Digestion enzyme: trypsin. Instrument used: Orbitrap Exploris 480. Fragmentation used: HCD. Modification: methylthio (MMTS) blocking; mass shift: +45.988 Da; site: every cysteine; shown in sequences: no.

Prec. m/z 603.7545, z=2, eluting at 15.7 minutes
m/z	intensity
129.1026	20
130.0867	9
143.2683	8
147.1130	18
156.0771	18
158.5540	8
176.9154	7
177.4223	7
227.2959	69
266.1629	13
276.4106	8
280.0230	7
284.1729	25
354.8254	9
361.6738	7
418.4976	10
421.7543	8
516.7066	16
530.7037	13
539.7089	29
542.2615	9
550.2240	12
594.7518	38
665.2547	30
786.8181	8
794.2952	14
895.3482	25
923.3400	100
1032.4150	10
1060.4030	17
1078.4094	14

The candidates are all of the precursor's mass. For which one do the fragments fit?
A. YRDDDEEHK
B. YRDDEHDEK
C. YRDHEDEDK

(A)
Compare the matched b and y ions: 9 for A, 4 for B and 3 for C.

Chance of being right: 99%
Fragment assignments:
147.1130: y1
284.1729: y2
542.2615: y4
550.2240: b4
665.2547: b5
794.2952: b6
923.3400: b7
1060.4030: b8
530.7037: b8^2
129.1026: y1-H2O
130.0867: y1-NH3
266.1629: y2-H2O
895.3482: a7
594.7518: precursor-H2O^2